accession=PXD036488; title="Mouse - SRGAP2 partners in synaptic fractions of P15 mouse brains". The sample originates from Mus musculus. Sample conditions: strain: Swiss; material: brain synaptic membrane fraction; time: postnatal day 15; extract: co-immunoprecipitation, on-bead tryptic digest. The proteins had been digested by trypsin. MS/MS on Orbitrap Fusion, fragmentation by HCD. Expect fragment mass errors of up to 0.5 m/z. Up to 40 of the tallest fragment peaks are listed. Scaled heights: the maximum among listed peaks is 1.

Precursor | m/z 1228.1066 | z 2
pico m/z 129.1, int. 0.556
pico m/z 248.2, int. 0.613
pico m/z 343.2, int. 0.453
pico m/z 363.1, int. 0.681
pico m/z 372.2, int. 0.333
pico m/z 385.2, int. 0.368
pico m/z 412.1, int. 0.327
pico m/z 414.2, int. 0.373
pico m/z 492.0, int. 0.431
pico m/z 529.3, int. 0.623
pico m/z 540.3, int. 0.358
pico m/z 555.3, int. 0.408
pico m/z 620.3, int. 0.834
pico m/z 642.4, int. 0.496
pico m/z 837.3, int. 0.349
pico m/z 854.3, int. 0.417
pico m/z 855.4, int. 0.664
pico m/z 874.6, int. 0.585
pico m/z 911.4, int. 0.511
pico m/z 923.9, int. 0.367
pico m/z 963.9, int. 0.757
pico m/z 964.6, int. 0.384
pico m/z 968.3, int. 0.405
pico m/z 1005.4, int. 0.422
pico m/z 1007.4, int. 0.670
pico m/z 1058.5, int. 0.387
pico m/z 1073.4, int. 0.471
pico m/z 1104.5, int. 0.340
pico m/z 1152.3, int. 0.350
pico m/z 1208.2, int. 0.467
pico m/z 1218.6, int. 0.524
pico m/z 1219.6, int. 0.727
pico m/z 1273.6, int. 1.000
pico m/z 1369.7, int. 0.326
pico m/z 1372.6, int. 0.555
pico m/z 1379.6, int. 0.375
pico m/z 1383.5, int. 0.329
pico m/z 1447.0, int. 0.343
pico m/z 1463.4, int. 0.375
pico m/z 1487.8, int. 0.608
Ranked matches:
  LGGDVSPTQIDVSQFGSFKEDTK: very strong, 99%
Modified residues: none
Elemental formula: C107H167N27O39
Matched intensity: 51%
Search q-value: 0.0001
Order not shown by the fragments: L1-D4, P7-Q9, S13-Q14, S17-F18, K19-E20, T22-K23
What each peak is: y11 (1273.6) | y5 (620.3) | y17 2+ (963.9) | y3 (363.1) | y18 2+ (1007.4) | b9 (855.4) | b6 (529.3) | y2 (248.2) | y13 (1487.8) | y1-H2O (129.1) | y12 (1372.6) | y8 (911.4) | b4 (343.2) | y7 (854.3) | y9 (1058.5) | b9-H2O or y7-NH3 (837.3) | b21 2+ (1104.5)